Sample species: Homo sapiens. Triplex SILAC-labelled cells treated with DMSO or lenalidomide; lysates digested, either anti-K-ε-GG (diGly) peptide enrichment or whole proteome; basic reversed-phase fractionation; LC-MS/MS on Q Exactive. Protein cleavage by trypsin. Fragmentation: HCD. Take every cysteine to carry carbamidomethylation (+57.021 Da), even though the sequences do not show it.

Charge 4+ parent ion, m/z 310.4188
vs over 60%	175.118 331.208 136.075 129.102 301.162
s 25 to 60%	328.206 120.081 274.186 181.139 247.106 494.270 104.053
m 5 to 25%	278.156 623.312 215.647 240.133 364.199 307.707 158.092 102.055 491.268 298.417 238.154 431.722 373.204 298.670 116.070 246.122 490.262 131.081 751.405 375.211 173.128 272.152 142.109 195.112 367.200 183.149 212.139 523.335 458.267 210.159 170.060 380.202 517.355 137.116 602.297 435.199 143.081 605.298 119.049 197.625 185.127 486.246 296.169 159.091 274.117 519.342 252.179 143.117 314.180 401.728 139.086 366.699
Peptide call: MKVEKEYGVR
Assignment confidence: 99%
Modified residues: none | Explained intensity: 40% | Backbone bonds with an ion: 7 of 9 | From protein: Dedicator of cytokinesis protein 2 (DOCK2, Q92608) | Species: Homo sapiens
Marked peaks:
175.118  y1+
331.208  y3+
136.075  immonium Y
274.186  y2+
494.270  y4+
104.053  immonium M
623.312  y5+
158.092  y1-NH3+
102.055  immonium E
431.722  y7-H2O++
490.262  y8++
751.405  y6+
367.200  y6-H2O++
605.298  y5-H2O+
314.180  y3-NH3+